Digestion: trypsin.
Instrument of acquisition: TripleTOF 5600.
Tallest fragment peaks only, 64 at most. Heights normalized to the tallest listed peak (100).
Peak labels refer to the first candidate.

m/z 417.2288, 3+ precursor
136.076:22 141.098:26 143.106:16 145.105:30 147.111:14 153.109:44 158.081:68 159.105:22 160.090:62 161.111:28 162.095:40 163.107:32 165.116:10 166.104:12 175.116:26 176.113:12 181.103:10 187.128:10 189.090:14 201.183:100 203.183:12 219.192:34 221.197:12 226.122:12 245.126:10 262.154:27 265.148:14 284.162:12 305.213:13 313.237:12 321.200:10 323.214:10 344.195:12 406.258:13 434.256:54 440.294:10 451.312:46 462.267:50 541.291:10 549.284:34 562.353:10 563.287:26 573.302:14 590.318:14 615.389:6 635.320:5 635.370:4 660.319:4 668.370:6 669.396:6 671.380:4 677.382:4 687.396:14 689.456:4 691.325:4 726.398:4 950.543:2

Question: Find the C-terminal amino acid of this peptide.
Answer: Residue: arginine (R).

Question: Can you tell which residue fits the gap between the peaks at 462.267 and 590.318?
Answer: Difference 128.051, in line with glutamine (Q) (residue mass 128.059).

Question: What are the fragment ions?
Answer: 175.116 is y1; 262.154 is y2; 462.267 is y4; 590.318 is y5; 344.195 is y6++; 434.256 is b1; 563.287 is b2; 245.126 is y2-NH3; 573.302 is y5-NH3; 406.258 is a1; 305.213 is cleaved tag

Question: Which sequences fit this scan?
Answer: (itraq8)-EEPQSISR (confidence 0.99)

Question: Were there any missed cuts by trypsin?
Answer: None were missed.